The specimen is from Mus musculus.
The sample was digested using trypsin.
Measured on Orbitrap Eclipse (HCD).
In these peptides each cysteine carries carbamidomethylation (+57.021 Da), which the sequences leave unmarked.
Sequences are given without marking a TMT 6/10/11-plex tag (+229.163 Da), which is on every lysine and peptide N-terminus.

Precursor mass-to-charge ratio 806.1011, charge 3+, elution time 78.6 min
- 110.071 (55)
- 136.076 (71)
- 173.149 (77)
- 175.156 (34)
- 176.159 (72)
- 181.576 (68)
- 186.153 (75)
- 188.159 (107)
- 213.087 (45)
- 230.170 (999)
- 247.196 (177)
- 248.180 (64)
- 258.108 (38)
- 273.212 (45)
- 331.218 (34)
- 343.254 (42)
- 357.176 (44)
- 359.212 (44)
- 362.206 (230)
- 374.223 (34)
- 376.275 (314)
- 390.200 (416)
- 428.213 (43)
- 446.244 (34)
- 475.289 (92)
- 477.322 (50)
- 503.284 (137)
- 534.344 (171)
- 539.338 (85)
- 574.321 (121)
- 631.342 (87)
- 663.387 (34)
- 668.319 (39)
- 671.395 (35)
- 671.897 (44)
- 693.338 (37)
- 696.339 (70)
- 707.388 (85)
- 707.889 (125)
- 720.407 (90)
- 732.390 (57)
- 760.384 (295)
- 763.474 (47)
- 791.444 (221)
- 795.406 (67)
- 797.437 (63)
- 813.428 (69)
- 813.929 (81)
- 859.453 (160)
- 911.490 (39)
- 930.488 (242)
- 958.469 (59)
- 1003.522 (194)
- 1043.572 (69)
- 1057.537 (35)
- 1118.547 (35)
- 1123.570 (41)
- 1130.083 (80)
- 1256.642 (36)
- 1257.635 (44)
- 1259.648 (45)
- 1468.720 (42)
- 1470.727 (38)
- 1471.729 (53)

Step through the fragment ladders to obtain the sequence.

Neutral precursor mass: 2415.281 Da, from m/z 806.1011 at charge 3+.

y ions: C-terminus first, starting mass water plus a proton (19.018):
y1 376.275: +357.257 = K(+229.16)
y2 477.322: +101.047 = T
y3 534.344: +57.022 = G
y4 663.387: +129.043 = E
y5 720.407: +57.020 = G
y6 791.444: +71.037 = A
y8 1003.522: +212.078 = maybe D + P; order not shown
y9 1118.547: +115.025 = D
Remaining mass between the last y ion and MH+: 1297.74 = a gap, left open

Start at 1.007 (a proton) and follow the b series from the N-terminus:
b1 390.200: +389.193 = C(+57.02) with the terminal +229.16
b2 503.284: +113.084 = L/I
b3 574.321: +71.037 = A
b4 631.342: +57.021 = G
b5 760.384: +129.042 = E
b6 859.453: +99.069 = V
b7 930.488: +71.035 = A
b8 1043.572: +113.084 = L/I

Given the precursor mass, the b ion at 1043.572 and the y ion at 1118.547 break bonds that are 255.18 apart: maybe R + V; order not shown

What the steps support is CLAGEVAL[255.18 Da]D[212.078 Da]AGEGTK; they leave the rest open. I and L are not distinguished.

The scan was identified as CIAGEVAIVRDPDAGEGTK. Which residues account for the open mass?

255.18 = VR (calculated 255.170)
212.078 = PD (calculated 212.080)
Peptide mass: 2415.283 Da (calculated).

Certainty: firm, 99%
Fragment annotation: 230.170: tag ion, 390.200: b1, 376.275: y1, 760.384: b5, 930.488: b7, 362.206: a1, 791.444: y6, 1003.522: y8, 534.344: y3, 859.453: b6, 503.284: b2, 707.889: b11^2+ 13C, 574.321: b3, 475.289: a2, 720.407: y5, 631.342: b4, 707.388: b11^2+, 813.929: b13^2+ 13C, 1043.572: b8, 813.428: b13^2+, 732.390: a5, 477.322: y2, 213.087: int(DP), 1257.635: y10-NH3, 357.176: int(AGEV), 258.108: int(AGE), 1256.642: y10-H2O, 1118.547: y9, 663.387: y4